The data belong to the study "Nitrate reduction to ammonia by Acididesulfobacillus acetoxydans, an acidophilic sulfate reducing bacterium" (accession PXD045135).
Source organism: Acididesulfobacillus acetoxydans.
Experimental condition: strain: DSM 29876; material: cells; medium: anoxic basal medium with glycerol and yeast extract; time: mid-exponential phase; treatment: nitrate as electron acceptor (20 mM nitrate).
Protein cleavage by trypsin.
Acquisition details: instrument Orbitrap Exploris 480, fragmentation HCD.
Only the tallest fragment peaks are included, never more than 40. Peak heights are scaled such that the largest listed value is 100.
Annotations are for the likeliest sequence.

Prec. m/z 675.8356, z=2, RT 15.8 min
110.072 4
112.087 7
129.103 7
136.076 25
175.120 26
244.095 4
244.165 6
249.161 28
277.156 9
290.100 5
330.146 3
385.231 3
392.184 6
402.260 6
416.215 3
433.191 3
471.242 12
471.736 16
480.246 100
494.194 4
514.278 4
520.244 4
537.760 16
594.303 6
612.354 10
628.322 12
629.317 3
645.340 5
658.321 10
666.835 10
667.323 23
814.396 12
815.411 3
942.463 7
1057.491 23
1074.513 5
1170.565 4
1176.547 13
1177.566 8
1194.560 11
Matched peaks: 175.12 = y1, 402.26 = y3, 645.34 = y5, 416.22 = y6++, 480.25 = y7++, 1074.51 = y8, 537.76 = y8++, 594.30 = y9++, 277.16 = b2, 392.18 = b3, 520.24 = b4, 1176.55 = b9, 385.23 = y3-NH3, 514.28 = y4-NH3, 628.32 = y5-NH3, 814.40 = y6-NH3, 942.46 = y7-NH3, 471.24 = y7-H2O++, 471.74 = y7-NH3++, 1057.49 = y8-NH3, 1170.57 = y9-NH3, 249.16 = a2, 666.84 = p-H2O++, 667.32 = p-NH3++, 244.10 = internal DQ, 112.09 = imm. R-NH3, 136.08 = imm. Y
Putative peptide: YLDQWNEARR
Match probability: 0.99
Runners-up: none close
PTMs: none
Theoretical neutral mass: 1349.6476 Da
Error: +6.7 ppm
Cleavages seen: 7 of 9
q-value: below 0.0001
Observed mass: 1349.657 Da
Stretches of unproven order: N6-E7, A8-R9